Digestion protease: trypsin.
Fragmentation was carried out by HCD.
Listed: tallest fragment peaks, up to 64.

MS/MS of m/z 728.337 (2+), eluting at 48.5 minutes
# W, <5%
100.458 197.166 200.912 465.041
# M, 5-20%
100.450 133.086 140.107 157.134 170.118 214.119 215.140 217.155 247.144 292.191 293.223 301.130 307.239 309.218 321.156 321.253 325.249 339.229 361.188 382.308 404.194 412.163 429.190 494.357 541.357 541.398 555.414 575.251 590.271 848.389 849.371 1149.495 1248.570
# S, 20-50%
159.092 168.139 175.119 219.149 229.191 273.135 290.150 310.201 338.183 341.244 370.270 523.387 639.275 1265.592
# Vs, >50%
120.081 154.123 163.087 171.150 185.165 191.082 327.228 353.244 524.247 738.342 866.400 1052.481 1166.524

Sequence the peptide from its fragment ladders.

Precursor (2+) at m/z 728.337: neutral mass 1454.659 Da.

y ladder (C-terminus first), start = water + proton (19.018):
y1 175.119: +156.101 = R
y2 338.183: +163.064 = Y
y? 524.247: +186.064 = a gap, perhaps W, or A + D, or E + G
y? 639.275: +115.028 = D
y? 738.342: +99.067 = V
y? 866.400: +128.058 = Q
y? 1052.481: +186.081 = W
y? 1166.524: +114.043 = N
y? 1265.592: +99.068 = V
Gap from the last y ion to MH+: 190.07 = F with the terminal +43.01

b-ion series, N-terminus onward, starting at 1.007 (a proton):
b1 191.082: +190.075 = F with the terminal +43.01
b2 290.150: +99.068 = V
b3 404.194: +114.044 = N
b4 590.271: +186.077 = W

From these steps alone: [Carbamyl]-FVNWQVD<gap 186.064>YR.

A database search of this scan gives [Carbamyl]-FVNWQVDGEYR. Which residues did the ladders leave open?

186.064: GE, 186.064 by calculation
Peptide mass: 1454.658 Da (calculated).

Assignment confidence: 90%
Annotated peaks:
* 120.081 = imm(F)
* 159.092 = imm(W)
* 163.087 = a1
* 175.119 = y1
* 191.082 = b1
* 214.119 = internal-VN
* 273.135 = internal-NW-CO
* 290.150 = b2
* 301.130 = internal-NW
* 321.156 = y2-NH3
* 338.183 = y2
* 404.194 = b3
* 429.190 = internal-NWQ
* 524.247 = y4
* 575.251 = y9-NH3++
* 590.271 = b4
* 639.275 = y5
* 738.342 = y6
* 848.389 = y7-H2O
* 849.371 = y7-NH3
* 866.400 = y7
* 1052.481 = y8
* 1149.495 = y9-NH3
* 1166.524 = y9
* 1248.570 = y10-NH3
* 1265.592 = y10